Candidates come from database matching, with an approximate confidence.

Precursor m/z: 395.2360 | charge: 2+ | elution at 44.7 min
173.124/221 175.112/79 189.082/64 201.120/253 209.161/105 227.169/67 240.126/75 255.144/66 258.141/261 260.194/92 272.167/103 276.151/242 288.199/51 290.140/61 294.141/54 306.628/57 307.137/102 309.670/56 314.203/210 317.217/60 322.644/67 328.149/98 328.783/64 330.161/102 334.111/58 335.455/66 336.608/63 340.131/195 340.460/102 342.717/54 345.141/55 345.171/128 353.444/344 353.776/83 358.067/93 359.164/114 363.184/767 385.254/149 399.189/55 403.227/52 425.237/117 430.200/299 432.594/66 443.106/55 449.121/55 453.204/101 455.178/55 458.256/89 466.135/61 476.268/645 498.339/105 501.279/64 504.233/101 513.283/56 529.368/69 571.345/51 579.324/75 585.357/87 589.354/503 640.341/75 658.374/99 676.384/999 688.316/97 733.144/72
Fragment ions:
| m/z | ion |
|---|---|
| 276.15 | y2 +EK |
| 363.18 | y3 +S |
| 476.27 | y4 +L |
| 589.35 | y5 +L |
| 676.38 | y6 +S |
| 201.12 | b2 +LS |
| 314.20 | b3 +L |
| 258.14 | y2-H2O |
| 345.17 | y3-H2O |
| 458.26 | y4-H2O |
| 571.35 | y5-H2O |
| 658.37 | y6-H2O |
| 173.12 | a2 |
| 330.16 | internal-LSE |
Possible identities:
#1 LSLLSEK	almost certain
Calculated mass: 788.4644 Da
Error: -8.8 ppm
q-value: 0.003
From protein: Head-tail connector protein (gp30, A9J7B4)
Location: 267-273
Organism: Pseudomonas phage
Neutral mass: 788.457 Da
Order not fixed by the main ion series: E6-K7

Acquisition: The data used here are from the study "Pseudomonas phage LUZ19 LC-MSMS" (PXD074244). The sample derives from Pseudomonas phage LUZ19. Enzyme used for proteolysis: trypsin. MS instrument: impact II.